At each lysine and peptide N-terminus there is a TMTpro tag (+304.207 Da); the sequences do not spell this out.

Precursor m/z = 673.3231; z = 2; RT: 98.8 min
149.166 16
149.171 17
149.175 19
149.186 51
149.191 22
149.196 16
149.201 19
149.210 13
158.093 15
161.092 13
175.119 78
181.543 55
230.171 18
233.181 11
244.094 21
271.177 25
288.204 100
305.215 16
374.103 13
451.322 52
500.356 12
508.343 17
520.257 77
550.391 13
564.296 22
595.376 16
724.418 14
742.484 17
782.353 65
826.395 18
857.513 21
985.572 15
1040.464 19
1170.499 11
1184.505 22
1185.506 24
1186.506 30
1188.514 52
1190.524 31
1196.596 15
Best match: GSDFDCELR, 95%
PTMs: only the fixed ones | Formula: C50[13C]7H89N13[15N]2O20S | Theoretical neutral mass: 1344.6305 Da | Matched intensity: 38% | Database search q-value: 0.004 | Protein: Heterogeneous nuclear ribonucleoprotein K (Hnrnpk, P61979) | Protein's organism: Mus musculus
Fragment annotation: y1+ (175.119) | y2+ (288.204) | y4+ (520.257) | y6+ (782.353) | b3+ (564.296) | b5+ (826.395) | y1-NH3+ (158.093) | y2-NH3+ (271.177) | cleaved tag (305.215)

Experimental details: Sample from Mus musculus. Sample details: strain: Ts65Dn x B6C3F1 offspring; material: cerebral cortex synaptic fraction; extract: Triton-insoluble synaptic fraction. Proteolytic enzyme: trypsin. Data acquired on Orbitrap Fusion.